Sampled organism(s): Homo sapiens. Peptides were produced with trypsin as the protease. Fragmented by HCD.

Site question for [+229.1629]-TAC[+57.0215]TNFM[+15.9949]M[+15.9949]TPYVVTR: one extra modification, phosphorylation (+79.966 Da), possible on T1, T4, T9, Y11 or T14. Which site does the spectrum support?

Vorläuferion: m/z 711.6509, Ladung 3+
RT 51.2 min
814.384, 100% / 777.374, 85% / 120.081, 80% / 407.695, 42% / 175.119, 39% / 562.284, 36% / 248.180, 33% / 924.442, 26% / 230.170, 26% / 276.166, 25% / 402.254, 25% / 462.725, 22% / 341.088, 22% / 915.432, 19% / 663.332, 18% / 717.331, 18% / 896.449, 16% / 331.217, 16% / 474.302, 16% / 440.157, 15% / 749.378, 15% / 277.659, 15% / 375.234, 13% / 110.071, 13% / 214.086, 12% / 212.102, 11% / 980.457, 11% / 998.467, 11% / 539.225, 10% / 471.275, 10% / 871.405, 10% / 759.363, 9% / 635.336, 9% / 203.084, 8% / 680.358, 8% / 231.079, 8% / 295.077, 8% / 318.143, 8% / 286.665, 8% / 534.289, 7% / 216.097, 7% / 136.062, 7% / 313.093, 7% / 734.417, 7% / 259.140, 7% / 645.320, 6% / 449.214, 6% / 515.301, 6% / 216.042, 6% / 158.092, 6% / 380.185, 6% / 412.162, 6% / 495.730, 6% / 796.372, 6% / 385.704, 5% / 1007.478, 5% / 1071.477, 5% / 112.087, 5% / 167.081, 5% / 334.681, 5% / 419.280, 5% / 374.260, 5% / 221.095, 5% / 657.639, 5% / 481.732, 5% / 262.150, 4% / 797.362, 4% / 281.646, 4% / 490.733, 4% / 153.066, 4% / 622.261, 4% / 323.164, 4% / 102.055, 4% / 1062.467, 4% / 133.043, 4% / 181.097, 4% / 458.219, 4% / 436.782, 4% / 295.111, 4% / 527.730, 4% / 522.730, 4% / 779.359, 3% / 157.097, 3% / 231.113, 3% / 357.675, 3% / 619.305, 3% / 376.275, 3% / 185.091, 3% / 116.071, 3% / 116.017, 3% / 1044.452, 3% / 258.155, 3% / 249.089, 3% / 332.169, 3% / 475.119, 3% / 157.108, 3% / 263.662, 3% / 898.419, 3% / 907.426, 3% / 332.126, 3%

The answer is Y11, corresponding to [+229.1629]-TAC[+57.0215]TNFM[+15.9949]M[+15.9949]TPY[+79.9663]VVTR. The assignment to Y11 agrees with y6^2+ at 407.695, y5 at 717.331 and y6 at 814.384, while the assignment to T9 does not. A fit to y2 at 276.166, y3 at 375.234 and y4 at 474.302 is obtained with Y11 and not with T14. Modification at Y11 explains y6^2+ at 407.695, b5 at 777.374 and y6 at 814.384; modification at T4 does not.

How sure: confident, 99%
Peak labels: y6 814.384, b5 777.374, immonium F 120.081, y6^2+ 407.695, y1 175.119, b3 562.284, b6 924.442, cleaved tag 230.170, y2 276.166, b2 402.254, int(PY[+79.9663]) 341.088, y7 915.432, b4 663.332, y5 717.331, a6 896.449, b1 331.217, y4 474.302, int(PY[+79.9663]V) 440.157, a5 749.378, y3 375.234, y8-CH4SO 998.467, int(PY[+79.9663]VV) 539.225, b5-H2O 759.363, a4 635.336, int(M[+15.9949]T-H2O) 231.079, int(M[+15.9949]M[+15.9949]) 295.077, a3 534.289, int(TN) 216.097, int(PY[+79.9663]-CO) 313.093, y2-NH3 259.140, b4-H2O 645.320, y7-H2O^2+ 449.214, immonium Y(ph) 216.042, y1-NH3 158.092, y6-H2O 796.372, b7-CH4SO 1007.478, b7 1071.477, immonium R-NH3 112.087, a2 374.260, int(M[+15.9949]T-CO) 221.095, y6-NH3 797.362, y8 1062.467, immonium C(cam) 133.043, y7^2+ 458.219, int(FM[+15.9949]) 295.111, y8-H2O^2+ 522.730, y8-H2O 1044.452, y2-H2O 258.155, int(M[+15.9949]T) 249.089, y1-H2O 157.108